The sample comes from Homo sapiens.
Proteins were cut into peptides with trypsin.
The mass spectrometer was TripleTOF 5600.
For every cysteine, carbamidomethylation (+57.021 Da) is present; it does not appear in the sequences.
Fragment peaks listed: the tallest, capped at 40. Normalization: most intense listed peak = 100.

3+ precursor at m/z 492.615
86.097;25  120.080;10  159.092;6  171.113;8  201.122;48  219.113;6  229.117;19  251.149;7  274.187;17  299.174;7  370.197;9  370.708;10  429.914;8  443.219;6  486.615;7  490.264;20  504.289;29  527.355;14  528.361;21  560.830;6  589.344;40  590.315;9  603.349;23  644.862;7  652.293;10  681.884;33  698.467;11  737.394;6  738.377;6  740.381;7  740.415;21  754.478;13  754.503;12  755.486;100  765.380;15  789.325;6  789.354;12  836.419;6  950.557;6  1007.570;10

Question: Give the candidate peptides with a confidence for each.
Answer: LGQGLGPIHLSEVR (near certain, 99%)

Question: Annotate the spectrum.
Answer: 86.10 is imm L/I | 171.11 is b2 | 274.19 is y2 | 299.17 is b3 | 370.71 is y6++ | 486.62 is prec-H2O+++ | 490.26 is y4 | 504.29 is y9++ | 560.83 is y10++ | 589.34 is y11++ | 603.35 is y5 | 644.86 is y12-NH3++ | 681.88 is y13++ | 740.42 is y6 | 950.56 is y8 | 1007.57 is y9

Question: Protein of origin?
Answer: Lysyl oxidase homolog 4 (LOXL4, Q96JB6), residues 366 to 379.

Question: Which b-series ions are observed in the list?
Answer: b2 and b3.

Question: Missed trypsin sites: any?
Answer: None were missed.

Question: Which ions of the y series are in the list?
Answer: y2, y4, y5, y6, y8, y9, y10, y11 and y13.